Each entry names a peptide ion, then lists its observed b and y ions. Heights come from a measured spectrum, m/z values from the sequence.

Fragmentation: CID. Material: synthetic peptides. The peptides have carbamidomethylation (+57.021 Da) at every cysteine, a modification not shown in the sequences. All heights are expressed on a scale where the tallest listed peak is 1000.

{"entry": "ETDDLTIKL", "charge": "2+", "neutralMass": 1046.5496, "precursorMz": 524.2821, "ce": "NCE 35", "mz": [231.0975, 260.1969, 373.2809, 409.2369, 458.7347, 459.7608, 474.3286, 574.2355, 587.4127, 675.2832, 702.4396, 788.3672, 817.4666, 916.4622], "rel_int": [45, 1000, 388, 45, 194, 15, 940, 45, 164, 15, 104, 254, 164, 119], "ion": ["b2", "y2", "y3", "y7 2+", "b8 2+", "y8 2+", "y4", "b5", "y5", "b6", "y6", "b7", "y7", "b8"]}

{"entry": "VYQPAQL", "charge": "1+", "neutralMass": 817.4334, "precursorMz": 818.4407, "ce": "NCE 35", "mz": [260.1605, 331.1976, 391.1976, 428.2504, 556.3090, 559.2875, 687.3461, 719.3723], "rel_int": [30, 10, 40, 1000, 160, 100, 540, 10], "ion": ["y2", "y3", "b3", "y4", "y5", "b5", "b6", "y6"]}

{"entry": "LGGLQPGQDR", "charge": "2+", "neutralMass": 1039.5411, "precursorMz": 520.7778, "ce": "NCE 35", "mz": [171.1128, 175.1190, 228.1343, 290.1459, 341.2183, 350.6723, 407.2143, 435.7250, 464.2358, 469.2769, 475.2259, 572.2787, 700.3373, 751.4097, 866.4366, 870.4428, 927.4643], "rel_int": [10, 10, 60, 20, 100, 10, 10, 20, 20, 350, 20, 1000, 210, 10, 20, 20, 10], "ion": ["b2", "y1", "b3", "y2", "b4", "y6 2+", "y7 2+", "y8 2+", "y9 2+", "b5", "y4", "y5", "y6", "b8", "b9", "y8", "y9"]}

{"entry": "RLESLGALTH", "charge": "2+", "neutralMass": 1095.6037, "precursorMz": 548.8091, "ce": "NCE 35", "mz": [156.0768, 257.1244, 370.2085, 399.2350, 471.2744, 498.2671, 599.3511, 656.3726, 698.3832, 727.4097, 840.4938, 940.5098, 941.5414], "rel_int": [148, 259, 74, 74, 148, 74, 74, 74, 74, 296, 629, 37, 1000], "ion": ["y1", "y2", "y3", "b3", "b9 2+", "y5", "b5", "b6", "y7", "b7", "b8", "y9", "b9"]}

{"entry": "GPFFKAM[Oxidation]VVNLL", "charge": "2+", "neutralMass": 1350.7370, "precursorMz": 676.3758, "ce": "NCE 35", "mz": [245.1860, 302.1499, 359.2289, 398.1965, 447.7307, 449.2183, 458.2973, 497.2650, 525.8044, 554.2864, 557.3657, 577.3133, 599.3386, 610.8284, 647.8651, 648.3504, 704.4011, 775.4382, 795.3858, 894.4542, 903.5332, 993.5226, 1050.6016, 1107.5656, 1197.6700], "rel_int": [60, 40, 80, 20, 20, 60, 60, 40, 10, 270, 50, 110, 30, 1000, 40, 430, 30, 80, 160, 270, 80, 570, 70, 200, 20], "ion": ["y2", "b3", "y3", "b7 2+", "b8 2+", "b4", "y4", "b9 2+", "y9 2+", "b10 2+", "y5", "b5", "y10 2+", "b11 2+", "y11 2+", "b6", "y6", "y7", "b7", "b8", "y8", "b9", "y9", "b10", "y10"]}

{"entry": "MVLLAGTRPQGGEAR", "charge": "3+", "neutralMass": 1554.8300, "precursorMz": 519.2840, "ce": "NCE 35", "mz": [175.1190, 231.1162, 246.1561, 344.2002, 357.6801, 421.7495, 435.7307, 457.2843, 470.2758, 486.2545, 489.2416, 514.7653, 528.3214, 550.2838, 585.3429, 606.8258, 655.8479, 663.3679, 686.3906, 712.9020, 714.3529, 842.4917], "rel_int": [10, 160, 140, 160, 40, 110, 70, 170, 10, 120, 20, 70, 130, 630, 30, 280, 20, 1000, 20, 70, 140, 10], "ion": ["y1", "b2", "y2", "b3", "y7 2+", "b8 2+", "y8 2+", "b4", "b9 2+", "y9 2+", "y5", "y10 2+", "b5", "y11 2+", "b6", "y12 2+", "b13 2+", "y13 2+", "b7", "y14 2+", "y7", "b8"]}